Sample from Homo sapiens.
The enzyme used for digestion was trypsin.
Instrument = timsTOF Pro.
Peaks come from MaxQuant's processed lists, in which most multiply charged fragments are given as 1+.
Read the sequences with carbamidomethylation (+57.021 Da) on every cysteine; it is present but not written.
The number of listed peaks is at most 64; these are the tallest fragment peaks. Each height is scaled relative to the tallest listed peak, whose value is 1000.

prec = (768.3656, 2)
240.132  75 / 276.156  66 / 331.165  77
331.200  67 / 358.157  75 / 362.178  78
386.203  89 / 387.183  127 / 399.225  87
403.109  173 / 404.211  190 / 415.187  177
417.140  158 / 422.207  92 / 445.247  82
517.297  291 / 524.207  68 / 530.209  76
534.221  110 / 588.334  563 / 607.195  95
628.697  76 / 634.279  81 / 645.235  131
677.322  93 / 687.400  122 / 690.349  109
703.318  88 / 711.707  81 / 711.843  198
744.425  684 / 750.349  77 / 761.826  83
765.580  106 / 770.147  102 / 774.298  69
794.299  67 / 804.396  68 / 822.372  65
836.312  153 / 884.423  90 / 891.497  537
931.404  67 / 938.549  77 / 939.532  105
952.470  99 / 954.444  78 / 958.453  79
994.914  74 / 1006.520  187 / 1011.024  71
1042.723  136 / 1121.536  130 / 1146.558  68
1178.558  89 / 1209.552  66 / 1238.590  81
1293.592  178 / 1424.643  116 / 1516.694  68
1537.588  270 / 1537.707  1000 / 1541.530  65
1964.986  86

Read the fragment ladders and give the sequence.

Precursor m/z 768.3656, charge 2+, neutral mass 1534.717 Da.

The y series is read from the C-terminus and starts from water plus a proton (19.018):
y2 276.156: +257.138 = a gap that fits E + K, or R + T (order open)
y3 404.211: +128.055 = Q
y4 517.297: +113.086 = L/I
y5 588.334: +71.037 = A
y6 687.400: +99.066 = V
y7 744.425: +57.025 = G
y8 891.497: +147.072 = F
y9 1006.520: +115.023 = D
y10 1121.536: +115.016 = possibly D
y11 1178.558: +57.022 = G
y12 1293.592: +115.034 = D
The last y ion falls 242.13 short of MH+, which corresponds to a gap that fits E + L/I, or K + N (order open)

Start at 1.007 (a proton) and follow the b series from the N-terminus:
b 358.157: +357.150 = a stretch that the mass alone does not identify
b 415.187: +57.030 = G
b 530.209: +115.022 = possibly D
b 645.235: +115.026 = D

Reading, N- to C-terminus: (242.13 Da)DG(115.022 Da)DFGVALQ(257.138 Da) (unresolved stretches are given as masses). Each L may be isoleucine.

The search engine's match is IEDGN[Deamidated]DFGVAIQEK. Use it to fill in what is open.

- IE: calculated 242.127, observed 242.13
- N[Deamidated]: calculated 115.027, observed 115.022
- EK: calculated 257.138, observed 257.138
Total: 1534.715 Da calculated, 1534.717 Da from the precursor.

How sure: high
Ions assigned: y7 744.43; y5 588.33; y8 891.50; y4 517.30; y3 404.21; y9 1006.52; y12 1293.59; b4 415.19; int DGN[Deamidated]D 403.11; b6 645.24; y10 1121.54; y3-NH3 387.18; y6 687.40; y3-H2O 386.20; y11 1178.56; y13-NH3^2 703.32; b5 530.21; b3 358.16; b7-H2O 774.30; y2 276.16